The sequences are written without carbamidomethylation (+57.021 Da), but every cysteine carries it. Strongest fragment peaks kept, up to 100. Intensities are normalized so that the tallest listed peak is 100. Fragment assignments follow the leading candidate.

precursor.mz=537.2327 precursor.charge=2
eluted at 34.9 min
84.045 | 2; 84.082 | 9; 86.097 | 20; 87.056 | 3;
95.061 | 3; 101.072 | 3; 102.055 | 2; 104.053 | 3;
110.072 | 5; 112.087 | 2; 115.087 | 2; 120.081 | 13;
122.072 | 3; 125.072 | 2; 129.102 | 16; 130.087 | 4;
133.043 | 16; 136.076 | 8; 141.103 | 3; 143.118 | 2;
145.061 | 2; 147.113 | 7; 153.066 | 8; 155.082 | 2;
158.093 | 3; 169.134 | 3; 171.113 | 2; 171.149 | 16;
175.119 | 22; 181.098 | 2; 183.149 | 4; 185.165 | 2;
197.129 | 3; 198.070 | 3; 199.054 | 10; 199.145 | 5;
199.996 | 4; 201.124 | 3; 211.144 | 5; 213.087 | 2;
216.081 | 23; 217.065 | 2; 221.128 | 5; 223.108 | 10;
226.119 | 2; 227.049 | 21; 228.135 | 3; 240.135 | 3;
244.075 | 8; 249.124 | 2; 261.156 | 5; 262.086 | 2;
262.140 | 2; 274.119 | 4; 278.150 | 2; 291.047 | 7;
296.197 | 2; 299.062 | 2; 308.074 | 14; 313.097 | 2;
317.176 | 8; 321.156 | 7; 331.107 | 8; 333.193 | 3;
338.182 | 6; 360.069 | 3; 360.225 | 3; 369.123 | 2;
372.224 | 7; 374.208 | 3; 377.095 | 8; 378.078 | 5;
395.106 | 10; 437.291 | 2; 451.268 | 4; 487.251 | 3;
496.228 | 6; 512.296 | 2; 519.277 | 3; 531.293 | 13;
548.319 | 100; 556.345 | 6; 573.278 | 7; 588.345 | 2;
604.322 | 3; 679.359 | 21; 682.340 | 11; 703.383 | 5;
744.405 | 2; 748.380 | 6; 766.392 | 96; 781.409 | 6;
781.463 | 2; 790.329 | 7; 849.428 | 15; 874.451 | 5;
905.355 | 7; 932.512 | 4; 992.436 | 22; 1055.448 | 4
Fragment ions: 175.12 -> y1 +R | 338.18 -> y2 +Y | 451.27 -> y3 +L | 548.32 -> y4 +P | 679.36 -> y5 +M | 766.39 -> y6 +S | 308.07 -> b2 +CM[Oxidation] | 395.11 -> b3 +S | 158.09 -> y1-NH3 | 321.16 -> y2-NH3 | 531.29 -> y4-NH3 | 748.38 -> y6-H2O | 849.43 -> y7-CH4SO | 244.08 -> b2-CH4SO | 331.11 -> b3-CH4SO | 377.10 -> b3-H2O | 133.04 -> a1 | 183.15 -> int(PL-CO) | 211.14 -> int(PL) | 374.21 -> int(PLY) | 86.10 -> imm L/I | 104.05 -> imm M | 112.09 -> imm R-NH3 | 136.08 -> imm Y
Top candidate: CM[Oxidation]SMPLYR, probability 0.99
Formula: C44H72N12O13S3; Precursor mass error: +0.4 ppm; Matched intensity: 52%; Bond coverage: 6 of 7; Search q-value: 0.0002; Protein match: Arginine deiminase (arcA, A0AAE6IX00); Residues: 398-405; Precursor neutral mass: 1072.451 Da; Order not shown by the fragments: C1-M2

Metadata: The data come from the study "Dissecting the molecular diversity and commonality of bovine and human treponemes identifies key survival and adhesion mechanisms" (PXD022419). The proteins underwent trypsin digestion. Source instrument: Q Exactive.